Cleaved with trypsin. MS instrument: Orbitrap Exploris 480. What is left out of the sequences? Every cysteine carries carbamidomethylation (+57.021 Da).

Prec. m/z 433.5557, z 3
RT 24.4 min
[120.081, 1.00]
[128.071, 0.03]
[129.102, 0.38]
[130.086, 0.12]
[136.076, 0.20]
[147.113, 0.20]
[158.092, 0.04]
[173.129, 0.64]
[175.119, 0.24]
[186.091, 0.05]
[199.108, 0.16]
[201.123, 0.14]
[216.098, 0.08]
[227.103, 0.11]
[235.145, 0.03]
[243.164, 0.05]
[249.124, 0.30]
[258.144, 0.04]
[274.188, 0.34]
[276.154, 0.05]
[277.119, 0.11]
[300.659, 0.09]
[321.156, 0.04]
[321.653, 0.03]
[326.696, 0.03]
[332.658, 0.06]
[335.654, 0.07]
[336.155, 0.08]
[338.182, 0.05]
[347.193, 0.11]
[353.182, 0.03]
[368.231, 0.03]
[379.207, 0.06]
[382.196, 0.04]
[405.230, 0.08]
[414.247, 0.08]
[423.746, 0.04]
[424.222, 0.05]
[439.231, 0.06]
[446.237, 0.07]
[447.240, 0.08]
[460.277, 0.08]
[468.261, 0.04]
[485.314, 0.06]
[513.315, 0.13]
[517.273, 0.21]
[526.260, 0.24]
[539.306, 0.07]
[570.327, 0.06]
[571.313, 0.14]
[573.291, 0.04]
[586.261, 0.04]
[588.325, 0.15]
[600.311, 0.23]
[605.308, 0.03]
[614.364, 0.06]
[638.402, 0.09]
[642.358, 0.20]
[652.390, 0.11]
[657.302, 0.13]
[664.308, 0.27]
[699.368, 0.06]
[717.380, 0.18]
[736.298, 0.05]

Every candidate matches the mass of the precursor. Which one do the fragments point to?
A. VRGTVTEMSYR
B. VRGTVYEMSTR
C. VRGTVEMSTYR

C: VRGTVEMSTYR. Matched ions (b and y): 5 for A, 3 for B and 8 for C.

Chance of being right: 99%
Matched peaks:
| m/z | ion |
|---|---|
| 175.119 | y1 |
| 338.182 | y2 |
| 439.231 | y3 |
| 526.260 | y4 |
| 657.302 | y5 |
| 414.247 | b4 |
| 513.315 | b5 |
| 642.358 | b6 |
| 158.092 | y1-NH3 |
| 321.156 | y2-NH3 |
| 120.081 | b2-NH3 2+ |
| 614.364 | a6 |
| 258.144 | internal GTV |
| 136.076 | imm. Y |